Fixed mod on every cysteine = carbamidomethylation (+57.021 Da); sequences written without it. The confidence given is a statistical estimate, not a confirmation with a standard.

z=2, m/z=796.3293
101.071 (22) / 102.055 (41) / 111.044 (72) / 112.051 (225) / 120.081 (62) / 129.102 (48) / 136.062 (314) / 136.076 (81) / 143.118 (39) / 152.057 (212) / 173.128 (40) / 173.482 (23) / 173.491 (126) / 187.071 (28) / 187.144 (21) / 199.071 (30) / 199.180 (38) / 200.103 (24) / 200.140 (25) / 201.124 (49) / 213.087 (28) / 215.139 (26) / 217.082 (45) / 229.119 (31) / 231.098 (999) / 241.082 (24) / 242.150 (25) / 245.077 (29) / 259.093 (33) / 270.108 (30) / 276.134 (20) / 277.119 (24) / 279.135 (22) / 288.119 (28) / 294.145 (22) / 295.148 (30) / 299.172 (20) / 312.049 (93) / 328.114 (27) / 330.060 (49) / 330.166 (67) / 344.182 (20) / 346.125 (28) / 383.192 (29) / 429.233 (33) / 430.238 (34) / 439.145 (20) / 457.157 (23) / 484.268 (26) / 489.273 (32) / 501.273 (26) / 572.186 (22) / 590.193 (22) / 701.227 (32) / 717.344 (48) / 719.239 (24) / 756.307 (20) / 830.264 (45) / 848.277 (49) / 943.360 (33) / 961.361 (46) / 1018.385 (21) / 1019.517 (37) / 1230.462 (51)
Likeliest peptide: EESEEDELGETLPD (0.95)
Modified residues: none
Elemental formula: C64H98N14O33
Explained intensity: 40%
Backbone bonds with an ion: 8 of 13
Organism: Homo sapiens
Cleavage: one end was not made by the enzyme
Order not shown by the fragments: E4-D6, E10-T11, P13-D14
What each peak is:
  231.098 y2
  344.182 y3
  259.093 b2
  346.125 b3
  719.239 b6
  848.277 b7
  961.361 b8
  1018.385 b9
  213.087 y2-H2O
  241.082 b2-H2O
  328.114 b3-H2O
  457.157 b4-H2O
  701.227 b6-H2O
  830.264 b7-H2O
  943.360 b8-H2O
  1230.462 b11-H2O
  102.055 a1
  270.108 int(GET-H2O)
  288.119 int(GET)

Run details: The specimen is from Homo sapiens. The sample: strain: SH-SY5Y; material: conditioned culture medium (secretome); genotype: wild type; medium: serum-free RPMI. Cleavage enzyme: trypsin. Setup: Orbitrap Fusion, HCD.